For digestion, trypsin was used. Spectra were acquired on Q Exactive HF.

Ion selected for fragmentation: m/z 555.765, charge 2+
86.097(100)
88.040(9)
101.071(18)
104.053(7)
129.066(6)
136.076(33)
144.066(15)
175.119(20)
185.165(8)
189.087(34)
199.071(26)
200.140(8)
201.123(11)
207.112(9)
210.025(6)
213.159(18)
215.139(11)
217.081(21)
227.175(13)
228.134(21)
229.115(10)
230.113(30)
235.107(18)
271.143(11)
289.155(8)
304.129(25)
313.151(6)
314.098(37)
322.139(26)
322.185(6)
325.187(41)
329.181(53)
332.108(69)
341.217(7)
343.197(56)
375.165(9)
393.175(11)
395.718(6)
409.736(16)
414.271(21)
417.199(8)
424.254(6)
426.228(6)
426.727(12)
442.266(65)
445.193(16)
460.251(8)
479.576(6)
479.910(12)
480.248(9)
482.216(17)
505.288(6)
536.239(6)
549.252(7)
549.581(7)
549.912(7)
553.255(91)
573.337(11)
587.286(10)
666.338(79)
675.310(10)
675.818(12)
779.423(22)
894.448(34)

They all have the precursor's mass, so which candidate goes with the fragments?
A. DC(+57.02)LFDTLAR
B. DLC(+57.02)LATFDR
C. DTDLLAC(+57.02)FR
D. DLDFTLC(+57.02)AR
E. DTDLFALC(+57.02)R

C, sequence DTDLLAC(+57.02)FR. Matching the b and y ions to the spectrum gives 1 for A, 2 for B, 10 for C, 2 for D and 7 for E.

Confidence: 99%
Fragment ions:
175.119,y1
322.185,y2
482.216,y3
553.255,y4
666.338,y5
779.423,y6
894.448,y7
217.081,b2
332.108,b3
445.193,b4
199.071,b2-18
314.098,b3-18
88.040,a1
189.087,a2
417.199,a4
227.175,internal-LL
86.097,Imm-L/I